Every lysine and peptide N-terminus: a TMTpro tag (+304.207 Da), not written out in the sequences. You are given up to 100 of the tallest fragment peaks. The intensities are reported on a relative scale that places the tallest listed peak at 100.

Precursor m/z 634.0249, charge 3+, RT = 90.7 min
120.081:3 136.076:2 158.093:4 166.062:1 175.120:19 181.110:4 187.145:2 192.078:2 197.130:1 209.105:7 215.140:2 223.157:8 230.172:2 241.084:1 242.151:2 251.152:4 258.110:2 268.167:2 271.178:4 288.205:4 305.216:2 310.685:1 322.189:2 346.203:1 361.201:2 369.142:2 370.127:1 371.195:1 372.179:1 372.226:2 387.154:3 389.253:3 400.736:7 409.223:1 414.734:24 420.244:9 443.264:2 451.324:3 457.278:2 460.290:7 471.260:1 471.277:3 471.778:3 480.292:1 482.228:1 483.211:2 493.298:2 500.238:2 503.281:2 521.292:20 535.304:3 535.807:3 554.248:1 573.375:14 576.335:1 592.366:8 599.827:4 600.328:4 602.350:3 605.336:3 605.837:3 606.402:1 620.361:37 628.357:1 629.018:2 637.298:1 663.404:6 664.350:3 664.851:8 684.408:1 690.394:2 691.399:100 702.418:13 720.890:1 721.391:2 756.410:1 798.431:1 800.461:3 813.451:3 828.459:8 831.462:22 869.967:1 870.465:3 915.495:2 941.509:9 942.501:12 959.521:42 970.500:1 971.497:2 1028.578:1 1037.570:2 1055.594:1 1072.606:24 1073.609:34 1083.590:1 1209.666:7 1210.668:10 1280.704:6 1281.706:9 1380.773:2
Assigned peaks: 158.09 y1-NH3 | 175.12 y1 | 181.11 int(AH-CO) | 187.15 int(TL-CO) | 197.13 int(TL-H2O) | 209.11 int(AH) | 215.14 int(TL) | 223.16 int(HI-CO) | 242.15 int(IQ) | 251.15 int(HI) | 258.11 int(QE) | 271.18 y2-NH3 | 288.21 y2 | 305.22 cleaved tag | 322.19 int(AHI) | 369.14 int(QEE-H2O) | 371.20 int(IQE) | 372.18 int(EEL) | 372.23 y3-NH3 | 387.15 int(QEE) | 389.25 y3 | 409.22 int(TVAH) | 414.73 b5(2+) | 420.24 b1 | 443.26 y4-NH3 | 460.29 y4 | 471.26 y8-H2O(2+) | 471.28 b6(2+) | 471.78 b6(2+) isotope | 493.30 a2 | 500.24 int(IQEE) | 503.28 b2-H2O | 521.29 b2 | 535.30 b7(2+) | 535.81 b7(2+) isotope | 573.38 y5 | 592.37 a3 | 599.83 b8(2+) | 600.33 b8(2+) isotope | 602.35 b3-H2O | 605.34 y10(2+) | 605.84 y10(2+) isotope | 620.36 b3 | 663.40 a4 | 664.35 b9(2+) | 684.41 y6-H2O | 690.39 y12(2+) | 691.40 b4 | 702.42 y6 | 720.89 b10(2+) | 721.39 b10(2+) isotope | 756.41 b11(2+) | 800.46 a5 | 813.45 y7-H2O | 828.46 b5 | 831.46 y7 | 941.51 y8-H2O | 942.50 y8-NH3 | 959.52 y8 | 1072.61 y9 | 1209.67 y10 | 1210.67 y10 isotope | 1280.70 y11 | 1281.71 y11 isotope
What it could be:
1) DTVAHIQEELATLR (99%)
Chemical formula: C76[13C]7H139N21[15N]2O27
Monoisotopic mass: 1899.0386 Da
Cleavages seen: 13 of 13
Order not shown by the fragments: none

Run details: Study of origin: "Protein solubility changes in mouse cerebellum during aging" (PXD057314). This one is from Mus musculus. Conditions of this sample: run type: fraction series; material: cerebellum; fraction: 64. Digestion protease: trypsin. Mass spectrometer Orbitrap Exploris 480, fragmentation HCD.